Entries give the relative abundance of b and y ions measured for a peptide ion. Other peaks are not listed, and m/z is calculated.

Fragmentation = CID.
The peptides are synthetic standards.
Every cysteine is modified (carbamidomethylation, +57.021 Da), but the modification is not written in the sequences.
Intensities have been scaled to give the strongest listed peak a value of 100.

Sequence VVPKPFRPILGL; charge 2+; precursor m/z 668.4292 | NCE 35
* mz=412.761 I=1 label=b7²⁺
* mz=456.787 I=3 label=y8²⁺
* mz=512.344 I=2 label=y5
* mz=521.345 I=3 label=b5
* mz=569.361 I=100 label=y10²⁺
* mz=574.371 I=1 label=b10²⁺
* mz=602.882 I=7 label=b11²⁺
* mz=618.895 I=4 label=y11²⁺
* mz=815.514 I=1 label=y7
* mz=912.567 I=57 label=y8
* mz=1040.661 I=1 label=y9
* mz=1137.714 I=8 label=y10

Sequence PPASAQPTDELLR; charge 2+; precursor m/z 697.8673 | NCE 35
* mz=266.150 I=4 label=b3
* mz=288.203 I=1 label=y2
* mz=353.182 I=5 label=b4
* mz=401.287 I=10 label=y3
* mz=422.232 I=1 label=y7²⁺
* mz=424.219 I=6 label=b5
* mz=530.330 I=46 label=y4
* mz=552.278 I=20 label=b6
* mz=645.357 I=3 label=y5
* mz=649.330 I=64 label=b7
* mz=746.404 I=3 label=y6
* mz=750.378 I=1 label=b8
* mz=843.457 I=100 label=y7
* mz=865.405 I=38 label=b9
* mz=971.516 I=19 label=y8
* mz=994.448 I=7 label=b10
* mz=1042.553 I=15 label=y9
* mz=1107.532 I=5 label=b11
* mz=1129.585 I=18 label=y10
* mz=1200.622 I=14 label=y11
* mz=1220.616 I=4 label=b12
* mz=1297.675 I=10 label=y12

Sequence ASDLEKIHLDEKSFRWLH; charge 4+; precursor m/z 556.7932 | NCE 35
* mz=274.103 I=2 label=b3
* mz=423.224 I=1 label=y6²⁺
* mz=444.235 I=2 label=y10³⁺
* mz=447.738 I=4 label=b8²⁺
* mz=487.272 I=5 label=y7²⁺
* mz=489.921 I=6 label=y11³⁺
* mz=504.280 I=2 label=b9²⁺
* mz=516.230 I=1 label=b5
* mz=527.616 I=2 label=y12³⁺
* mz=538.611 I=2 label=b14³⁺
* mz=561.793 I=1 label=b10²⁺
* mz=570.314 I=8 label=y13³⁺
* mz=609.307 I=4 label=y9²⁺
* mz=611.341 I=1 label=y4
* mz=613.328 I=17 label=y14³⁺
* mz=626.314 I=2 label=b11²⁺
* mz=644.325 I=2 label=b6
* mz=651.023 I=28 label=y15³⁺
* mz=665.849 I=6 label=y10²⁺
* mz=690.362 I=100 label=b12²⁺
* mz=718.376 I=31 label=y17³⁺
* mz=734.378 I=4 label=y11²⁺
* mz=757.409 I=2 label=b7
* mz=758.410 I=2 label=y5
* mz=790.920 I=5 label=y12²⁺
* mz=845.442 I=2 label=y6
* mz=854.968 I=2 label=y13²⁺
* mz=919.489 I=2 label=y14²⁺

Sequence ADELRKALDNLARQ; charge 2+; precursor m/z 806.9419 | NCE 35
* mz=374.215 I=2 label=y3
* mz=487.299 I=2 label=y4
* mz=514.796 I=1 label=y9²⁺
* mz=585.299 I=12 label=b5
* mz=592.847 I=2 label=y10²⁺
* mz=601.342 I=90 label=y5
* mz=620.338 I=1 label=b11²⁺
* mz=649.389 I=47 label=y11²⁺
* mz=655.857 I=1 label=b12²⁺
* mz=713.394 I=7 label=b6
* mz=713.910 I=100 label=y12²⁺
* mz=716.369 I=7 label=y6
* mz=733.907 I=25 label=b13²⁺
* mz=771.423 I=1 label=y13²⁺
* mz=784.431 I=12 label=b7
* mz=829.453 I=5 label=y7
* mz=897.515 I=4 label=b8
* mz=900.490 I=11 label=y8
* mz=1012.542 I=83 label=b9
* mz=1028.585 I=14 label=y9
* mz=1126.585 I=2 label=b10
* mz=1239.669 I=2 label=b11
* mz=1310.706 I=2 label=b12

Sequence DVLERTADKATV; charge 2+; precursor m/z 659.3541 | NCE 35
* mz=215.103 I=8 label=b2
* mz=219.134 I=6 label=y2
* mz=290.171 I=3 label=y3
* mz=328.187 I=5 label=b3
* mz=353.193 I=2 label=y7²⁺
* mz=357.693 I=2 label=b6²⁺
* mz=418.266 I=22 label=y4
* mz=431.243 I=4 label=y8²⁺
* mz=450.725 I=1 label=b8²⁺
* mz=457.229 I=7 label=b4
* mz=495.764 I=2 label=y9²⁺
* mz=514.772 I=10 label=b9²⁺
* mz=533.293 I=6 label=y5
* mz=550.291 I=100 label=b10²⁺
* mz=552.306 I=14 label=y10²⁺
* mz=600.815 I=65 label=b11²⁺
* mz=601.841 I=51 label=y11²⁺
* mz=604.330 I=3 label=y6
* mz=613.330 I=10 label=b5
* mz=705.378 I=3 label=y7
* mz=714.378 I=6 label=b6
* mz=785.415 I=19 label=b7
* mz=861.479 I=6 label=y8
* mz=900.442 I=64 label=b8
* mz=990.521 I=3 label=y9
* mz=1028.537 I=23 label=b9
* mz=1099.574 I=11 label=b10
* mz=1103.605 I=3 label=y10

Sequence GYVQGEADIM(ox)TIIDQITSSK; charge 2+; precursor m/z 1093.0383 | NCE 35
* mz=320.160 I=2 label=b3
* mz=321.177 I=4 label=y3
* mz=422.225 I=20 label=y4
* mz=448.219 I=3 label=b4
* mz=505.241 I=2 label=b5
* mz=535.309 I=11 label=y5
* mz=553.309 I=1 label=y10²⁺
* mz=634.283 I=8 label=b6
* mz=663.367 I=17 label=y6
* mz=705.320 I=11 label=b7
* mz=778.394 I=74 label=y7
* mz=820.347 I=13 label=b8
* mz=869.432 I=4 label=y16²⁺
* mz=891.478 I=100 label=y8
* mz=933.431 I=74 label=b9
* mz=982.996 I=27 label=y18²⁺
* mz=1004.562 I=28 label=y9
* mz=1064.528 I=12 label=y19²⁺
* mz=1080.467 I=14 label=b10
* mz=1105.610 I=38 label=y10
* mz=1181.514 I=7 label=b11
* mz=1252.645 I=77 label=y11
* mz=1294.598 I=36 label=b12
* mz=1365.729 I=43 label=y12
* mz=1407.682 I=31 label=b13
* mz=1480.756 I=63 label=y13
* mz=1522.709 I=13 label=b14
* mz=1551.793 I=60 label=y14
* mz=1650.768 I=7 label=b15
* mz=1680.836 I=11 label=y15
* mz=1737.858 I=45 label=y16
* mz=1763.852 I=21 label=b16
* mz=1864.900 I=9 label=b17
* mz=1865.916 I=6 label=y17
* mz=1951.932 I=4 label=b18

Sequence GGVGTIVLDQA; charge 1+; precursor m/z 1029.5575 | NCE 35
* mz=333.140 I=2 label=y3
* mz=372.188 I=1 label=b5
* mz=446.225 I=3 label=y4
* mz=485.272 I=7 label=b6
* mz=545.293 I=20 label=y5
* mz=584.340 I=25 label=b7
* mz=658.377 I=4 label=y6
* mz=697.424 I=36 label=b8
* mz=759.425 I=2 label=y7
* mz=812.451 I=51 label=b9
* mz=816.446 I=11 label=y8
* mz=915.515 I=6 label=y9
* mz=940.510 I=100 label=b10
* mz=972.536 I=1 label=y10

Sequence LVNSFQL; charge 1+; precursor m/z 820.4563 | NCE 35
* mz=260.160 I=5 label=y2
* mz=327.203 I=6 label=b3
* mz=407.229 I=8 label=y3
* mz=414.235 I=11 label=b4
* mz=494.261 I=4 label=y4
* mz=561.303 I=63 label=b5
* mz=608.304 I=26 label=y5
* mz=689.362 I=100 label=b6
* mz=707.372 I=4 label=y6

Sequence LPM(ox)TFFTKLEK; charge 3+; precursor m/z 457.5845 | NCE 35
* mz=147.113 I=1 label=y1
* mz=211.144 I=3 label=b2
* mz=383.229 I=3 label=y6²⁺
* mz=389.239 I=3 label=y3
* mz=507.287 I=4 label=y8²⁺
* mz=517.334 I=1 label=y4
* mz=580.805 I=30 label=y9²⁺
* mz=606.296 I=3 label=b5
* mz=612.820 I=4 label=b10²⁺
* mz=618.382 I=4 label=y5
* mz=629.331 I=100 label=y10²⁺
* mz=765.451 I=1 label=y6

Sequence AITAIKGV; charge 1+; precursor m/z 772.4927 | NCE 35
* mz=286.176 I=21 label=b3
* mz=303.203 I=34 label=y3
* mz=357.213 I=99 label=b4
* mz=416.287 I=11 label=y4
* mz=470.297 I=100 label=b5
* mz=487.324 I=7 label=y5
* mz=588.372 I=14 label=y6
* mz=598.392 I=15 label=b6
* mz=655.414 I=56 label=b7